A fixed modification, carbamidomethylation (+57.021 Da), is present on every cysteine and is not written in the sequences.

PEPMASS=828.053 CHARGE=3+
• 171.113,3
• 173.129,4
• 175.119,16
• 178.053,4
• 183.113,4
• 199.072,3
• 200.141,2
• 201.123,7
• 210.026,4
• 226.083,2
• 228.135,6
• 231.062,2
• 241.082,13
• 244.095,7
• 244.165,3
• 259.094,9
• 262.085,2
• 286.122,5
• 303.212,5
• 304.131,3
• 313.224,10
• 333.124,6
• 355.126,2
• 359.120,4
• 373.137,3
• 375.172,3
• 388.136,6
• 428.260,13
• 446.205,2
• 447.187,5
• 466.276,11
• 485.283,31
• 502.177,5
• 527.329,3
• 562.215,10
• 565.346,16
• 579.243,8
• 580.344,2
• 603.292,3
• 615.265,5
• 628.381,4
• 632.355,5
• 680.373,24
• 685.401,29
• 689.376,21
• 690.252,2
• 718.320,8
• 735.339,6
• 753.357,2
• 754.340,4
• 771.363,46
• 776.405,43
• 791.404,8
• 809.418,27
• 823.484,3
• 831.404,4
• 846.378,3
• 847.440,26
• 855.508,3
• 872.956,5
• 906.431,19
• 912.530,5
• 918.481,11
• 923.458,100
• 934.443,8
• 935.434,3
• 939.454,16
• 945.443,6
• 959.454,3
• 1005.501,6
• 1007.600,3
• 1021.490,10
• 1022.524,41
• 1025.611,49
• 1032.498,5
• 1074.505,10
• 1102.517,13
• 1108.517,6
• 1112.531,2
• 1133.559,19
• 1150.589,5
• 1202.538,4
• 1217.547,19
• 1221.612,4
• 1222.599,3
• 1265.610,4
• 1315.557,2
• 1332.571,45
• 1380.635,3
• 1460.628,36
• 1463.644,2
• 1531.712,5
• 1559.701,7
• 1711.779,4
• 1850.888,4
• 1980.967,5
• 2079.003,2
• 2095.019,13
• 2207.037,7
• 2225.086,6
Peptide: (ac)-SEENLRPAYDDQVNEDVYKR - secure
Modifications: acetylation on the N-terminus
Elemental formula: C105H160N30O40
Matched intensity: 60%
Source protein: tRNA pseudouridine synthase 1 (PUS1, Q12211)
Residues: 2-21
Protein's organism: Saccharomyces cerevisiae
Observed mass: 2481.137 Da
Peak annotations: [(175.119, "y1"), (200.141, "int(NL-CO)"), (226.083, "int(EN-H2O)"), (228.135, "int(NL)"), (231.062, "int(DD)"), (241.082, "b2-H2O"), (244.095, "int(EN)"), (259.094, "b2"), (303.212, "y2"), (355.126, "int(EEN-H2O)"), (359.120, "int(DDQ)"), (373.137, "int(EEN)"), (388.136, "b3"), (447.187, "int(PAYD)"), (466.276, "y3"), (502.177, "b4"), (562.215, "int(PAYDD)"), (565.346, "y4"), (615.265, "b5"), (680.373, "y5"), (753.357, "b6-H2O"), (754.340, "b6-NH3"), (771.363, "b6"), (791.404, "y6-H2O"), (809.418, "y6"), (906.431, "y7-NH3"), (923.458, "y7"), (934.443, "y15(2+)"), (939.454, "b8"), (1005.501, "y8-NH3"), (1022.524, "y8"), (1102.517, "b9"), (1112.531, "y18(2+)"), (1133.559, "y9-NH3"), (1150.589, "y9"), (1217.547, "b10"), (1265.610, "y10"), (1315.557, "b11-NH3"), (1332.571, "b11"), (1380.635, "y11"), (1460.628, "b12"), (1531.712, "a13"), (1559.701, "b13"), (1711.779, "y14"), (1850.888, "y15-NH3"), (1980.967, "y16"), (2095.019, "y17"), (2207.037, "y18-NH3")]

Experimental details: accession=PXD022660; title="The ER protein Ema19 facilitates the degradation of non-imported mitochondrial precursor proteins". Organisms in this study: Chlamydomonas reinhardtii and Saccharomyces cerevisiae. Experimental condition: material: cell lysate; medium: full medium with 2% glucose; extract: GFP-Trap co-immunoprecipitation, on-bead tryptic digest. Digestion of the proteins employed trypsin. The measurements were made on Q Exactive HF. Where isotope peaks gave a fragment's charge, it was converted to its singly charged m/z.